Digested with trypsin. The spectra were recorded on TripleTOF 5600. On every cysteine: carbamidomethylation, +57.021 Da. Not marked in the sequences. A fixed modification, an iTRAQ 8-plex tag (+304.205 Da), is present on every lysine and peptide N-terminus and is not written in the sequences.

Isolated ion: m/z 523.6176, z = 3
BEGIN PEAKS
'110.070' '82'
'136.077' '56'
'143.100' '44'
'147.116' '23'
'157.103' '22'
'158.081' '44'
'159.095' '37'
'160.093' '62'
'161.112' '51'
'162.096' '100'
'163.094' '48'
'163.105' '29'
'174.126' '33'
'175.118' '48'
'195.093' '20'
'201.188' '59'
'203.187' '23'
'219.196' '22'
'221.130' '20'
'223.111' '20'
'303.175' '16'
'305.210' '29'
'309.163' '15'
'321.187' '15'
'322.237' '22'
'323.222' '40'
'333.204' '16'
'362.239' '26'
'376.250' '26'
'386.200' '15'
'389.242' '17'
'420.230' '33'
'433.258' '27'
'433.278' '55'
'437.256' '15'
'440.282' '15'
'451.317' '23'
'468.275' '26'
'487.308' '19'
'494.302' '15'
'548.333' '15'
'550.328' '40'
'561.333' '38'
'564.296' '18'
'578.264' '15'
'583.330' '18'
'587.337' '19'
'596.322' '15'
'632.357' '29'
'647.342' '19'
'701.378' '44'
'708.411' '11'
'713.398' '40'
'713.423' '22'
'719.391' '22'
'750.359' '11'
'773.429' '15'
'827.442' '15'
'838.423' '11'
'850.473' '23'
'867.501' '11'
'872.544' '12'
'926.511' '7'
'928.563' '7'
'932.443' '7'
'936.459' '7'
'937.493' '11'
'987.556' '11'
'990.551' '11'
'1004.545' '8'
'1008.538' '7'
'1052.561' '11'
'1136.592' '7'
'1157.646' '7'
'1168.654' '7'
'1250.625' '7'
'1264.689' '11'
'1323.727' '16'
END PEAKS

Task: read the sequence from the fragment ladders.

The neutral mass of the precursor (m/z 523.6176, 3+) is 1567.831 Da.

y series (read from the C-terminus; start 19.018, water plus a proton):
y1 175.118: +156.100 = R
y3 437.256: +262.138 = a gap, perhaps V + Y
y4 550.328: +113.072 = L/I
y5 713.398: +163.070 = Y
y6 850.473: +137.075 = H
y7 937.493: +87.020 = S
y8 1008.538: +71.045 = A
y9 1136.592: +128.054 = Q
From the last y ion to the whole peptide (MH+): 432.25 = Q with the terminal +304.21

b series (read from the N-terminus; start 1.007, a proton):
b1 433.278: +432.271 = Q with the terminal +304.21
b2 561.333: +128.055 = Q
b3 632.357: +71.024 = A
b4 719.391: +87.034 = S

Partial sequence: QQASHYL<262.138>R. Leu and Ile weigh the same, so both are written L.

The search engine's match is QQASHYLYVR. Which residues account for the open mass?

262.138 = YV (calculated 262.132)
The peptide's calculated mass is 1567.841 Da.

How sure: 0.99
Annotation:
110.070 → H immonium
136.077 → Y immonium
175.118 → y1
420.230 → y3-NH3
433.278 → b1
437.256 → y3
550.328 → y4
561.333 → b2
632.357 → b3
701.378 → b4-H2O
713.398 → y5
719.391 → b4
850.473 → y6
937.493 → y7
1008.538 → y8
1136.592 → y9